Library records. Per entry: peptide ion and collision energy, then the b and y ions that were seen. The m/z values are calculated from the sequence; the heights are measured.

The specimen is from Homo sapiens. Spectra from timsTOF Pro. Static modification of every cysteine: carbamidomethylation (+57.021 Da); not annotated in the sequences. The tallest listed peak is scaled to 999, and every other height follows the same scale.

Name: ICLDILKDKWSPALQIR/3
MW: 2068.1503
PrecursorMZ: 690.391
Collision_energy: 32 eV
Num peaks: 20
274.122 999 b2
349.221 617 y6 2+
387.206 149 b3
502.233 255 b4
550.313 584 b9 2+
600.383 478 y5
607.338 361 y10 2+
615.317 648 b5
643.352 510 b10 2+
686.868 414 b11 2+
697.436 361 y6
728.401 276 b6
784.468 500 y7
784.470 361 y13 2+
841.983 414 y14 2+
898.525 521 y15 2+
970.547 606 y8
978.540 446 y16 2+
1098.642 96 y9
1099.618 340 b9

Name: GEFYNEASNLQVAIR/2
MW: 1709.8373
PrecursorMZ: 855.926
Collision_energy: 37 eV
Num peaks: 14
288.203 749 y2
334.140 275 b3
359.240 462 y3
458.309 375 y4
586.367 999 y5
699.451 112 y6
740.289 462 b6
811.326 225 b7
813.494 562 y7
900.526 624 y8
971.563 649 y9
1100.606 537 y10
1214.649 974 y11
1253.543 387 b11

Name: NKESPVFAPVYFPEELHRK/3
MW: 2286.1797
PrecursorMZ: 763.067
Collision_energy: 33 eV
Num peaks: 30
243.145 442 b2
303.214 375 y2
372.188 692 b3
401.708 528 b7 2+
437.227 586 b8 2+
440.273 403 y3
454.751 615 y7 2+
459.220 298 b4
528.285 999 y8 2+
535.287 250 b10 2+
553.357 817 y4
609.817 451 y9 2+
655.341 240 b6
690.353 307 b12 2+
707.878 567 y11 2+
802.409 519 b7
803.401 192 b14 2+
811.442 307 y6
873.446 183 b8
908.495 394 y7
914.991 106 y15 2+
958.507 490 y16 2+
992.994 288 b17 2+
1023.028 864 y17 2+
1055.563 250 y8
1069.568 211 b10
1218.627 240 y9
1232.631 96 b11
1379.699 240 b12
1414.748 250 y11

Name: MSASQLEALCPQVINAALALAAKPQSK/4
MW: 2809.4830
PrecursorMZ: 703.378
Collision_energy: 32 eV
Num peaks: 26
290.117 440 b3
294.179 328 y5 2+
421.758 412 y8 2+
459.256 224 y4
505.208 384 b5
513.819 314 y10 2+
584.856 321 y12 2+
587.351 182 y5
618.292 440 b6
641.878 175 y13 2+
658.388 370 y6
698.420 245 y14 2+
729.425 189 y7
747.334 230 b7
747.954 370 y15 2+
818.371 810 b8
842.509 265 y8
860.509 999 y17 2+
913.547 377 y9
931.455 377 b9
940.525 224 y18 2+
1026.631 433 y10
1091.486 70 b10
1097.668 251 y11
1168.705 161 y12
1282.748 63 y13

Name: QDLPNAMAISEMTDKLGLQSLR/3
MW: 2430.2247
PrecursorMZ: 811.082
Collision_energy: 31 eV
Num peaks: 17
244.093 391 b2
357.177 216 b3
457.793 463 y8 2+
503.294 237 y4
515.306 93 y9 2+
565.830 598 y10 2+
639.310 330 b6
673.399 237 y6
739.388 999 y13 2+
786.483 731 y7
795.930 844 y14 2+
831.448 360 y15 2+
896.968 124 y16 2+
932.487 453 y17 2+
1038.035 741 y19 2+
1094.577 556 y20 2+
1152.090 556 y21 2+

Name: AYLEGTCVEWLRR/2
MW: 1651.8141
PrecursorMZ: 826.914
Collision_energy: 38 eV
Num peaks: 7
348.192 262 b3
534.256 500 b5
630.383 761 y4
1023.445 999 b9
1176.594 904 y9
1322.609 214 b11
1478.710 975 b12

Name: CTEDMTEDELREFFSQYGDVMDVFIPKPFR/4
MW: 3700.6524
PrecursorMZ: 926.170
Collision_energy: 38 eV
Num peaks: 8
391.128 771 b3
419.240 999 y3
506.155 158 b4
644.388 596 y5
760.900 859 y13 2+
904.540 350 y7
1118.636 491 y9
1249.676 736 y10

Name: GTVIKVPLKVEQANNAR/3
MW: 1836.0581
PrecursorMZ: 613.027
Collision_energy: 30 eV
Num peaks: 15
258.145 443 b3
499.324 316 b5
515.275 569 y9 2+
545.279 114 y5
598.392 582 b6
620.344 569 y11 2+
669.878 999 y12 2+
673.338 708 y6
790.468 809 y14 2+
802.380 367 y7
808.529 139 b8
901.449 114 y8
1029.544 594 y9
1035.693 114 b10
1239.680 152 y11

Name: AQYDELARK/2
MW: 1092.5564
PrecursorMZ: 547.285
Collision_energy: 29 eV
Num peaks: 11
200.103 368 b2
303.214 570 y2
363.166 237 b3
374.251 262 y3
487.335 353 y4
607.236 96 b5
616.378 671 y5
731.405 560 y6
894.468 999 y7
947.458 61 b8
1022.527 278 y8

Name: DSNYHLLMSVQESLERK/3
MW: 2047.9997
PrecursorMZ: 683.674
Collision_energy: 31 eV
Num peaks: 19
303.214 632 y2
480.173 691 b4
494.775 999 y8 2+
545.341 485 y4
617.231 441 b5
632.373 323 y5
660.353 808 y11 2+
716.895 411 y12 2+
730.315 441 b6
761.415 970 y6
785.424 764 y13 2+
809.383 500 b14 2+
843.400 676 b7
866.956 573 y14 2+
889.474 529 y7
974.440 925 b8
1061.472 602 b9
1075.574 426 y9
1319.699 367 y11